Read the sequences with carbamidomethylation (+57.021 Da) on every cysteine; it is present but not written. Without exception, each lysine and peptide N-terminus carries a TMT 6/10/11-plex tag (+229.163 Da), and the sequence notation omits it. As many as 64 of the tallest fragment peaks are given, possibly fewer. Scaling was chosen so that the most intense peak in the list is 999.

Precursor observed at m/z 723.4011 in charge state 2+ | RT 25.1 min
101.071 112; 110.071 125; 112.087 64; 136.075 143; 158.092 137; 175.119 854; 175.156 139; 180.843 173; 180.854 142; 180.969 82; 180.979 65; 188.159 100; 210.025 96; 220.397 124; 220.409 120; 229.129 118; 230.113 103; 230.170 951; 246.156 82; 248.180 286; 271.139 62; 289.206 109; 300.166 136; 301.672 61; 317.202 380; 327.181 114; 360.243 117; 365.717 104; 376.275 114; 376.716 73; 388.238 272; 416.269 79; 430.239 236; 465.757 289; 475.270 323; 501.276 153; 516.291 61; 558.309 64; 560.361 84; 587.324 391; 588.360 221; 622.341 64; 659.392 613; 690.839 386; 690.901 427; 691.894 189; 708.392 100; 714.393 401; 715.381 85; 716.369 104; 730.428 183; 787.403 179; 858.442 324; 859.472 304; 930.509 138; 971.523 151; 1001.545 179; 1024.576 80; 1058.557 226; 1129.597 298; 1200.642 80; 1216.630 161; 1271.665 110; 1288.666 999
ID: SASLAAEAAQAAR
Certainty: 99%
Close rivals: -
Mods: only the fixed ones | Chemical formula: C57[13C]4H105N18[15N]O21 | Calculated monoisotopic mass: 1444.7837 Da | Precursor mass error: +2.7 ppm | Explained intensity: 58% | Bond coverage: 12 of 12 | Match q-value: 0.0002 | Order not fixed by the main ion series: none
Peak identities:
175.12: y(1)
246.16: y(2)
516.29: y(5)
587.32: y(6)
716.37: y(7)
787.40: y(8)
858.44: y(9)
971.52: y(10)
1058.56: y(11)
317.20: b(1)
388.24: b(2)
475.27: b(3)
588.36: b(4)
659.39: b(5)
730.43: b(6)
859.47: b(7)
930.51: b(8)
1001.55: b(9)
1129.60: b(10)
1200.64: b(11)
158.09: y(1)-NH3
229.13: y(2)-NH3
300.17: y(3)-NH3
289.21: a(1)
360.24: a(2)
560.36: a(4)
714.39: precursor-H2O++
271.14: internal AAQ
101.07: imm. Q
112.09: imm. R-NH3
230.17: cleaved tag

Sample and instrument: The sample originates from Oceanidesulfovibrio marinus. Sample conditions: run type: fraction series; strain: CS1; material: cells. enzyme=trypsin. The instrument in this experiment was Q Exactive Plus; ions were fragmented by HCD.